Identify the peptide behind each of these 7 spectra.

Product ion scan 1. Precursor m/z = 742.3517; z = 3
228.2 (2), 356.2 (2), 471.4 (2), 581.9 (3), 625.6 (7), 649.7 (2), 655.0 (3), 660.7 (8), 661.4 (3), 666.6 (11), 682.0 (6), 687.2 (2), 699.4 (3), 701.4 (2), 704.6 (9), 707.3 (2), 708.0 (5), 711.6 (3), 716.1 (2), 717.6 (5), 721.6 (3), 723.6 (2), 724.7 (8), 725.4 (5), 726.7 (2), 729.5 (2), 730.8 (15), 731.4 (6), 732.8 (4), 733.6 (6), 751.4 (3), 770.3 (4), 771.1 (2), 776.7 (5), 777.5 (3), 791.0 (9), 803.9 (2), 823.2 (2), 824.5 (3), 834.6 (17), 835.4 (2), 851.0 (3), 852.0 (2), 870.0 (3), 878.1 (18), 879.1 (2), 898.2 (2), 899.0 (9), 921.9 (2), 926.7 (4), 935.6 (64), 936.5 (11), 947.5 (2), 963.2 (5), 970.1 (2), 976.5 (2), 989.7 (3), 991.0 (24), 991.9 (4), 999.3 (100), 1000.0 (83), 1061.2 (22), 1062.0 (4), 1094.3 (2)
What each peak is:
228.2  b(2)
356.2  b(3)
581.9  y(10)^2+
666.6  y(18)^3+
682.0  y(12)^2+
701.4  y(6)
704.6  y(19)^3+
717.6  y(13)^2+
791.0  y(14)^2+
834.6  y(15)^2+
878.1  y(16)^2+ or b(16)^2+
935.6  y(17)^2+
999.3  y(18)^2+
Match: NLQDSSFALSGEQFDDKAPR
Probability: 99%

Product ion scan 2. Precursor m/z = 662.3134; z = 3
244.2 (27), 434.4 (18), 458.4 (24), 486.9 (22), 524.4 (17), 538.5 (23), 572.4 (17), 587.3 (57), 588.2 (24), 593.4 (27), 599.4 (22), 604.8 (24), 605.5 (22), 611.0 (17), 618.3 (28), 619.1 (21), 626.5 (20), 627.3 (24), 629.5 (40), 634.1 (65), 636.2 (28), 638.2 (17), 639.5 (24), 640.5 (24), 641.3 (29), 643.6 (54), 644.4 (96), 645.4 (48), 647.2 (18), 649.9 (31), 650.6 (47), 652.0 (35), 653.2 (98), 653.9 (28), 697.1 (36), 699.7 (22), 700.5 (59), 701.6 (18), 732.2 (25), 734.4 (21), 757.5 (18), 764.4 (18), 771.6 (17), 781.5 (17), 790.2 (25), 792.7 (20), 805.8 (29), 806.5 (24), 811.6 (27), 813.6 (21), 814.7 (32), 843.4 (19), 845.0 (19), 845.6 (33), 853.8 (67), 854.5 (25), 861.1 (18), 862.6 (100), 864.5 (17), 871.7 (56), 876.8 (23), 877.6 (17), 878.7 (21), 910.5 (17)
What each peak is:
244.2  y(2)
458.4  y(4)
538.5  y(9)^2+
593.4  b(5)
643.6  b(11)^2+
697.1  y(12)^2+
700.5  y(6)
701.6  y(6) iso1
764.4  b(13)^2+
790.2  y(14)^2+
813.6  y(7)
814.7  b(14)^2+
853.8  y(15)^2+
862.6  b(15)-H2O^2+
871.7  b(15)^2+
910.5  b(8)
Match: DYQDAAM(ox)VDM(ox)ILETLPK
Probability: 99%

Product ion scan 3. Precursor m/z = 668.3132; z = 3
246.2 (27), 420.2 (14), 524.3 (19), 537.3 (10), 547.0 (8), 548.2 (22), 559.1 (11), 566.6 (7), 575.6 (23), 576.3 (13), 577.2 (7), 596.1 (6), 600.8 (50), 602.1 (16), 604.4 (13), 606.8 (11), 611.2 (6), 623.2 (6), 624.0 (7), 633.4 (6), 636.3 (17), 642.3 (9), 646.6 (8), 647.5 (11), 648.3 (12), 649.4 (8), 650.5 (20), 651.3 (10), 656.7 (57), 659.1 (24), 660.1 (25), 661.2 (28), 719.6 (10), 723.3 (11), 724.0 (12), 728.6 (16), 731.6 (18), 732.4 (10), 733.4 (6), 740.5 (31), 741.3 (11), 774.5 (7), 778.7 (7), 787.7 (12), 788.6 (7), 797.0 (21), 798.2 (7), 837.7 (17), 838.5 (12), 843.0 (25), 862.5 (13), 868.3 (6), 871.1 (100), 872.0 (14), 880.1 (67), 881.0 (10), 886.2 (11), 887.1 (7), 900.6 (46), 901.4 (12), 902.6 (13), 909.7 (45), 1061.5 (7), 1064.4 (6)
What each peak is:
420.2  y(4)
524.3  b(5)
548.2  y(5)
600.8  b(11)^2+
604.4  y(11)^2+
636.3  b(12)^2+
661.2  y(6) or y(12)^2+
728.6  b(14)^2+
740.5  y(14)^2+
797.0  y(15)^2+
843.0  b(16)^2+
862.5  b(17)-H2O^2+
871.1  b(17)^2+
900.6  y(17)-H2O^2+
909.7  y(17)^2+
Match: GQPQIGTNEDC(cam)AALQTGSR
Probability: 90%

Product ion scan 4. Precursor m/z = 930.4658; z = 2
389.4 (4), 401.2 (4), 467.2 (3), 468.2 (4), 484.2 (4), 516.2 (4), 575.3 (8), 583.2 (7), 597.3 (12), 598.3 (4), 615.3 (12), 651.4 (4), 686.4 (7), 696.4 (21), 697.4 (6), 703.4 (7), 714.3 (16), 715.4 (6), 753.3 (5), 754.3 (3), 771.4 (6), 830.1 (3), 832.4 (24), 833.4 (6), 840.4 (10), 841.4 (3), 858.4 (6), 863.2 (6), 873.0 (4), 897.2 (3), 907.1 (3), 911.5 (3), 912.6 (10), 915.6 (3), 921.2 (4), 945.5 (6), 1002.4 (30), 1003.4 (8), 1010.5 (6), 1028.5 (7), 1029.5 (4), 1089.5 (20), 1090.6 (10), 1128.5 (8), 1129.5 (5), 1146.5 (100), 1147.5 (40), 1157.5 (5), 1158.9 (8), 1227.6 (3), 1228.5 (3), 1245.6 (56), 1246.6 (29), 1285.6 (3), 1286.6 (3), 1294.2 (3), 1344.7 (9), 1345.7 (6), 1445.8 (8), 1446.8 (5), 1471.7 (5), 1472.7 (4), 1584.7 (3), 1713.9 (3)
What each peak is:
516.2  b(5)
575.3  y(5)
597.3  b(6)-H2O
598.3  b(6)-H2O iso1
615.3  b(6)
696.4  b(7)-H2O
697.4  b(7)-H2O iso1
703.4  y(6)
714.3  b(7)
715.4  b(7) iso1
753.3  b(8)-H2O
771.4  b(8)
832.4  y(7)
833.4  y(7) iso1
840.4  b(9)-H2O
858.4  b(9)
945.5  y(8)
1002.4  y(9)
1003.4  y(9) iso1
1010.5  b(11)-H2O
1028.5  b(11)
1029.5  b(11) iso1
1089.5  y(10)
1090.6  y(10) iso1
1128.5  y(11)-H2O
1146.5  y(11)
1147.5  y(11) iso1
1157.5  b(12)
1227.6  y(12)-H2O
1228.5  y(12)-NH3
1245.6  y(12)
1246.6  y(12) iso1
1285.6  b(13)
1286.6  b(13) iso1
1344.7  y(13)
1345.7  y(13) iso1
1445.8  y(14)
1446.8  y(14) iso1
1471.7  b(15)
1472.7  b(15) iso1
1584.7  b(16)
Match: GEDITVVGSGIEQGELEK
Probability: 99%

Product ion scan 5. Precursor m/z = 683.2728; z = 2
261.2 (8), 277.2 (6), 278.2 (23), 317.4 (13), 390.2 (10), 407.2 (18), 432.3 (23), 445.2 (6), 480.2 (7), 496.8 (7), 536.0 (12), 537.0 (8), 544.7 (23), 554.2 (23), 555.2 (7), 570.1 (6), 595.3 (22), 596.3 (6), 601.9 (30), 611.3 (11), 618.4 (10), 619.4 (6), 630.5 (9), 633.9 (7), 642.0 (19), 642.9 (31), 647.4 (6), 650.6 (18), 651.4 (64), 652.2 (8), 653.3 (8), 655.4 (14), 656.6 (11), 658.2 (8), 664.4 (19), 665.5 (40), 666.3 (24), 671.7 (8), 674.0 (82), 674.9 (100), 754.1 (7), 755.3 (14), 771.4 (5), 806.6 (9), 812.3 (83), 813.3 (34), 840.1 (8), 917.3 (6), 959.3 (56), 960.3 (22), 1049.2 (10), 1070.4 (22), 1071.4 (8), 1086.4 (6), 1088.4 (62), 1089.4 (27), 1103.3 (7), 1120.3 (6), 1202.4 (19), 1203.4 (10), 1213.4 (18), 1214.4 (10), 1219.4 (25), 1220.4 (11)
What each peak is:
261.2  b(2)-NH3
278.2  b(2)
390.2  b(3)-NH3
407.2  b(3)
432.3  y(4)
480.2  y(8)^2+
544.7  y(9)^2+
554.2  b(4)
555.2  b(4) iso1
595.3  y(5)
596.3  y(5) iso1
601.9  y(10)^2+
611.3  b(5)
674.0  precursor-H2O^2+
754.1  b(6)-NH3
755.3  y(6)
771.4  b(6)
812.3  y(7)
813.3  y(7) iso1
917.3  b(7)-NH3
959.3  y(8)
960.3  y(8) iso1
1049.2  b(8)
1070.4  y(9)-H2O
1088.4  y(9)
1089.4  y(9) iso1
1103.3  b(9)-NH3
1120.3  b(9)
1202.4  y(10)
1203.4  y(10) iso1
1219.4  b(10)
1220.4  b(10) iso1
Match: YNEM(ox)GC(cam)YDAVK
Probability: 99%

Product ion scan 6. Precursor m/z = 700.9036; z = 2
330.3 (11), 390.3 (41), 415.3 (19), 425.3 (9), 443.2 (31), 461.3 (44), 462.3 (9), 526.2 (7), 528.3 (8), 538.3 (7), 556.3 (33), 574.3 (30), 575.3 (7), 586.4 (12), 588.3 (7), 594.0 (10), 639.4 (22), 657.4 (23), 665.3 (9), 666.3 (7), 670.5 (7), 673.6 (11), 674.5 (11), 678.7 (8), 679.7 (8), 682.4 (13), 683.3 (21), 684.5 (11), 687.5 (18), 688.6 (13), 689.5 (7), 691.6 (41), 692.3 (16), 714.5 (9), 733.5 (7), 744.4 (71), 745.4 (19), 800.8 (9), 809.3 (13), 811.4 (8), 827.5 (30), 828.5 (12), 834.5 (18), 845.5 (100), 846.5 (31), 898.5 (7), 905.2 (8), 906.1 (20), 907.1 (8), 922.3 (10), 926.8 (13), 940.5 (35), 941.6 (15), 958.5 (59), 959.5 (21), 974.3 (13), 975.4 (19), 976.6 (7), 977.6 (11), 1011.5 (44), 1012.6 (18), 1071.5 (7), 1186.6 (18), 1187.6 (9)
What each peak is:
330.3  b(3)
390.3  y(3)
415.3  a(4)
425.3  b(4)-H2O
443.2  b(4)
461.3  y(4)
462.3  y(4) iso1
528.3  a(5)
538.3  b(5)-H2O
556.3  b(5)
574.3  y(5)
575.3  y(5) iso1
594.0  y(11)^2+
639.4  b(6)-H2O
657.4  b(6)
687.5  y(6)
691.6  precursor-H2O^2+
714.5  b(7)
744.4  y(7)
745.4  y(7) iso1
827.5  b(8)
828.5  b(8) iso1
845.5  y(8)
846.5  y(8) iso1
940.5  b(9)
958.5  y(9)
959.5  y(9) iso1
1011.5  b(10)
1012.6  b(10) iso1
1071.5  y(10)
1186.6  y(11)
1187.6  y(11) iso1
Match: ITDIITGLLANEK
Probability: 99%

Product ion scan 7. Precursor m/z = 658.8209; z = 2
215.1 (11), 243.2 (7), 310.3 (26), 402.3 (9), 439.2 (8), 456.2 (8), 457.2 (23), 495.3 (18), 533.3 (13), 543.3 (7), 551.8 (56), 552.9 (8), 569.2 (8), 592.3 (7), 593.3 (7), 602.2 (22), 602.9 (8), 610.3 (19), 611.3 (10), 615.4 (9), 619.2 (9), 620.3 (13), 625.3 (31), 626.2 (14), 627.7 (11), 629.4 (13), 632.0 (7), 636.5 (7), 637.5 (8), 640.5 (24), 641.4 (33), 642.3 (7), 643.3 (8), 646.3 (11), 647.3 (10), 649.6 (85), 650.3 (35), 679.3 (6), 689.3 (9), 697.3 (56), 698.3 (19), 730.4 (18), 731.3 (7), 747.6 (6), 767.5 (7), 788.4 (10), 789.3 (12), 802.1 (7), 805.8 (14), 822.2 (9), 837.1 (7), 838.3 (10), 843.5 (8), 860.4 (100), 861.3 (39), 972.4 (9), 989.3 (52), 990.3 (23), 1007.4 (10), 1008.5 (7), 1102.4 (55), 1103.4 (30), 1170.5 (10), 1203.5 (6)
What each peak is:
215.1  b(2)
310.3  b(3)-H2O or y(2)
439.2  b(4)-H2O
457.2  b(4)
495.3  y(4)
551.8  y(9)^2+
610.3  y(5)
611.3  y(5) iso1
620.3  b(5)
649.6  precursor-H2O^2+
689.3  b(6)-H2O
697.3  y(6)
698.3  y(6) iso1
822.2  b(7)
860.4  y(7)
861.3  y(7) iso1
972.4  y(8)-NH3
989.3  y(8)
990.3  y(8) iso1
1007.4  b(9)
1008.5  b(9) iso1
1102.4  y(9)
1103.4  y(9) iso1
1170.5  b(10)
1203.5  y(10)
Match: LTLEYSDGQYK
Probability: 99%

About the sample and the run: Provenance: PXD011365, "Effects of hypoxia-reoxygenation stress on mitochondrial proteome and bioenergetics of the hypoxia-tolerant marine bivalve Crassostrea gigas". In terms of species, the sample is from Magallana gigas. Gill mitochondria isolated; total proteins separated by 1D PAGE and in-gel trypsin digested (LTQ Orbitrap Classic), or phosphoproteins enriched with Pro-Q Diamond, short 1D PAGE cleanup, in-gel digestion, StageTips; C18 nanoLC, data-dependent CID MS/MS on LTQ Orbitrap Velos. Cleavage enzyme: trypsin. Fragment m/z values are accurate only to about 0.5.